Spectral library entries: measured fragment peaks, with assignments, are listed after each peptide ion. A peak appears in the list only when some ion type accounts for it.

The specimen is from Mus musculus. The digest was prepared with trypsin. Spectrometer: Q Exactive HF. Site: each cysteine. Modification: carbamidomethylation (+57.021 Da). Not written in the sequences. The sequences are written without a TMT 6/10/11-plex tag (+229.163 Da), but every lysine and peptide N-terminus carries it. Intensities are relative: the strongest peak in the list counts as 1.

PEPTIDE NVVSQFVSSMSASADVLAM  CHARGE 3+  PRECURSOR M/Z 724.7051
101.071 <0.04> (Q immonium)
104.054 <0.08> (M immonium)
120.081 <1.00> (F immonium)
150.058 <0.36> (y1)
157.134 <0.04> (internal LA-CO)
159.076 <0.08> (internal SA)
175.072 <0.03> (internal SS)
185.129 <0.04> (internal LA)
187.108 <0.04> (internal VS)
216.099 <0.05> (internal SQ)
221.096 <0.07> (y2)
230.171 <0.31> (tag ion)
274.104 <0.06> (internal SAD)
316.168 <0.04> (y3-H2O)
344.213 <0.14> (b1)
345.141 <0.06> (internal ASAD)
415.290 <0.04> (a2)
443.282 <0.41> (b2)
542.350 <0.42> (b3)
611.372 <0.18> (b4-H2O)
629.384 <0.27> (b4)
729.449 <0.14> (a5)
739.430 <0.16> (b5-H2O)
757.442 <0.77> (b5)
904.513 <0.48> (b6)
1003.578 <0.09> (b7)
1159.638 <0.06> (b9-H2O)
Reliability: 99%